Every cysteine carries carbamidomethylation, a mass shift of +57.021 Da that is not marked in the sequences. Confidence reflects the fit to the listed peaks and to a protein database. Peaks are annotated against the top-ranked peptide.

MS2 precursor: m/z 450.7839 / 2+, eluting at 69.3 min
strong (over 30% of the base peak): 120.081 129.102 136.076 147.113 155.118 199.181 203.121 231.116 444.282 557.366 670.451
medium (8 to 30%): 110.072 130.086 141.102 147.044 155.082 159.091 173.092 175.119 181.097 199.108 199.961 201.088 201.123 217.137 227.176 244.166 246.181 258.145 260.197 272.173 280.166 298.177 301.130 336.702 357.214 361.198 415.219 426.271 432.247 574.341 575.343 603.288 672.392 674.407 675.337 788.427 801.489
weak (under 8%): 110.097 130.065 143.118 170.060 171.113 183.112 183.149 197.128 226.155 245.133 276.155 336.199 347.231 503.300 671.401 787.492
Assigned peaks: y1 +K 147.113; y2 +V 246.181; y3 +T 347.231; y4 +P 444.282; y5 +L 557.366; y6 +I 670.451; y7 +M 801.489; b2 +VM 231.116; y1-18 129.102; y1-17 130.086; y4-18 426.271; a2 203.121; PTV-18 internal 280.166; PTV internal 298.177
Ranking:
- VMILPTVK (99%)
Modified residues: none; Chemical formula: C42H77N9O10S; Monoisotopic mass: 899.5514 Da; Protein match: 1-Cys peroxiredoxin (GEV33_013510, A0A8J6H714); Location: 185-192; Species: Tenebrio molitor; Order taken from the database: none

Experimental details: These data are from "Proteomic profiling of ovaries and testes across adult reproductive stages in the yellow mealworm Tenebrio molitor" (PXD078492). Derived from Tenebrio molitor. The sample: material: ovary; time: 1 days post-eclosion. Digested with trypsin. Mass spectrometer: Q Exactive HF. Fragmentation method: HCD.